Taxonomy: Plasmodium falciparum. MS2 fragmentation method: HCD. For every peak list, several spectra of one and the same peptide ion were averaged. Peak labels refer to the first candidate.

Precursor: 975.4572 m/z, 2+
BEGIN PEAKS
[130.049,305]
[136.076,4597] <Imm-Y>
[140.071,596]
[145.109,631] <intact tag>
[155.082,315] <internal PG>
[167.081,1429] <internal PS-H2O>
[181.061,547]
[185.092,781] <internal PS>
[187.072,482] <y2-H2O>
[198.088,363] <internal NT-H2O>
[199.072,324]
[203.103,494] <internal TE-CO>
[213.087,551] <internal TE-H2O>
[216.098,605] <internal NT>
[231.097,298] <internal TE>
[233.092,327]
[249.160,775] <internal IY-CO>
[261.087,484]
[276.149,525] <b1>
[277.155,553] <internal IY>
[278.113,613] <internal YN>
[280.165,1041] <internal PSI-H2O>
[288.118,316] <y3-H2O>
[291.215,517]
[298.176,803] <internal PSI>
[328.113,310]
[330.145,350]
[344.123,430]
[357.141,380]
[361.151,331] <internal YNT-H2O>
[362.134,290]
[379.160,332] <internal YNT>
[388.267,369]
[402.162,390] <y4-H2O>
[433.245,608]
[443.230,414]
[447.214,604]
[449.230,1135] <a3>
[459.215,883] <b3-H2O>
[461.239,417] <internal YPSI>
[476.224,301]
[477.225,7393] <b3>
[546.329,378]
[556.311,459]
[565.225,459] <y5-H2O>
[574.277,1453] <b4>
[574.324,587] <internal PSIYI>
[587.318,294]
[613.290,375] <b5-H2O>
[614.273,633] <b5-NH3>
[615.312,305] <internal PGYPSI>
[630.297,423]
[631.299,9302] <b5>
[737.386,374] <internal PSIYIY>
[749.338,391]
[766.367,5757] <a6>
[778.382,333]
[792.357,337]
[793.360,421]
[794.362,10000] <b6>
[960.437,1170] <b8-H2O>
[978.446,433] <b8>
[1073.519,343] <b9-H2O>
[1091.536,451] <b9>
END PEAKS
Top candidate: [+144.1021]-MSNPGYPSIYIYNTEG 0.90
Elemental formula: C85[13C]3H128N19[15N]O28S; Calculated monoisotopic mass: 1948.8999 Da; Intensity explained: 85%; Backbone bonds with an ion: 7 of 15; Order not fixed by the main ion series: S2-N3, P7-S8, Y10-G16